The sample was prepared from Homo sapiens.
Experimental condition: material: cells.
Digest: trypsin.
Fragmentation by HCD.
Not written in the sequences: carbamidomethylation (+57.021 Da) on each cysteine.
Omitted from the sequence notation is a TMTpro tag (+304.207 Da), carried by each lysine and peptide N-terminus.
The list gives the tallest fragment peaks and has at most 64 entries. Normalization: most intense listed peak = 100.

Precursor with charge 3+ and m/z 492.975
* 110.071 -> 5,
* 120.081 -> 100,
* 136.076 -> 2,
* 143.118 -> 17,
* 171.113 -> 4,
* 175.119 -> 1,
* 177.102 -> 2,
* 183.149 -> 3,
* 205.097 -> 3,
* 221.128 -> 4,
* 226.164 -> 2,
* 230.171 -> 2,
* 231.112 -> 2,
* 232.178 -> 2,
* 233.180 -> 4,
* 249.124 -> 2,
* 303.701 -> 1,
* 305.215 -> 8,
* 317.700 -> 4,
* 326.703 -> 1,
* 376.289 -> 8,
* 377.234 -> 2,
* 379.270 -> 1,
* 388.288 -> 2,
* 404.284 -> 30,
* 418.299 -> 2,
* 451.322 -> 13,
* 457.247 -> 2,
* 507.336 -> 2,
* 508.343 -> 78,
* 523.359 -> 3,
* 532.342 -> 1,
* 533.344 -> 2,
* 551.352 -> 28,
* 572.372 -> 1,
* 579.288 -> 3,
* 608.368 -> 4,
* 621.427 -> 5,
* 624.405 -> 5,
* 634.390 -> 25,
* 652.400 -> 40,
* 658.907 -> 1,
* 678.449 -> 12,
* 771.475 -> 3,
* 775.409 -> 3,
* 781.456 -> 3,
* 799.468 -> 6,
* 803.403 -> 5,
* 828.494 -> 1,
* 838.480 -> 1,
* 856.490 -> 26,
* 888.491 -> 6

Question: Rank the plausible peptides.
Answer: VFTFGLGK [0.99]

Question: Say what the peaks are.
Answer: y1 (451.322); y1^2 (226.164); y2 (508.343); y3 (621.427); y4 (678.449); b1 (404.284); b2 (551.352); b3 (652.400); b4 (799.468); b5 (856.490); b2-H2O (533.344); b3-H2O (634.390); b4-H2O (781.456); b5-H2O (838.480); a1 (376.289); a2 (523.359); a3 (624.405); a4 (771.475); a5 (828.494); int. GL-CO (143.118); int. GL (171.113); int. FG-CO (177.102); int. FG (205.097); int. FT-CO (221.128); int. FT-H2O (231.112); int. FT (249.124); F immonium (120.081); intact tag (305.215)

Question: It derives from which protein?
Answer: Beta/gamma crystallin domain-containing protein 1 (CRYBG1, Q9Y4K1), residues 1156 to 1163.

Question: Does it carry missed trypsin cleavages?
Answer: Missed sites: 0.